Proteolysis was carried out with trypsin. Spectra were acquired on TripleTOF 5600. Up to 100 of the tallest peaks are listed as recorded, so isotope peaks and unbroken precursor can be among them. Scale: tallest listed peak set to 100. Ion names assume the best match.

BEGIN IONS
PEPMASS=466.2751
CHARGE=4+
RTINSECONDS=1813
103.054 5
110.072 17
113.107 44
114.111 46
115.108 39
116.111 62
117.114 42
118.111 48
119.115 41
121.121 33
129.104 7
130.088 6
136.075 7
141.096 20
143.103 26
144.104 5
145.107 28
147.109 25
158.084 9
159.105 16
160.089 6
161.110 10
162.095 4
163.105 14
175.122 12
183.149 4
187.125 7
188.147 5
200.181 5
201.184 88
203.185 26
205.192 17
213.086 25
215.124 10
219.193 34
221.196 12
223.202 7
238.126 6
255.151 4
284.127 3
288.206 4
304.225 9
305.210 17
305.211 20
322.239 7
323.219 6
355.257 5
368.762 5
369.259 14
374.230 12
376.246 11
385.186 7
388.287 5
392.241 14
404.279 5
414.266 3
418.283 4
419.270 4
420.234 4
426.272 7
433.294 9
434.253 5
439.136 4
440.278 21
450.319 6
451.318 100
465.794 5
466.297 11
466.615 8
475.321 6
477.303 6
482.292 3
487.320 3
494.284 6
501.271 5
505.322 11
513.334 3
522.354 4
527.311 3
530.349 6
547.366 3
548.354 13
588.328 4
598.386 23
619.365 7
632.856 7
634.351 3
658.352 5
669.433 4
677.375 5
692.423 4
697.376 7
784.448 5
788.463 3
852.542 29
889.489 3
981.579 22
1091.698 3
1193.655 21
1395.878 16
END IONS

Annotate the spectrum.
y1 451.318
reporter 116.111
reporter 118.111
reporter 114.111
reporter 113.107
reporter 117.114
reporter 119.115
reporter 115.108
reporter 121.121
b2 852.542
y2 598.386
b3 981.579
b5 1193.655
whole tag 305.211
b1^2 369.259
b6^2 632.856
b7-18^2 697.376
y4 784.448
y3 669.433
b5-18^2 588.328
b3-18^2 482.292

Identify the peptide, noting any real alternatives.
(itraq8)-K(itraq8)DEPDAFK(itraq8) (0.99)

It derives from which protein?
Prolyl 4-hydroxylase subunit alpha-1 (P4HA1, P13674), residues 435 to 442.

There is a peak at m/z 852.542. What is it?
m/z 852.542 represents b2, namely the first 2 residues (KD), charge 1+.

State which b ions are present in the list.
b1, b2, b3, b5 and b6.

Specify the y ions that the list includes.
y1, y2, y3 and y4.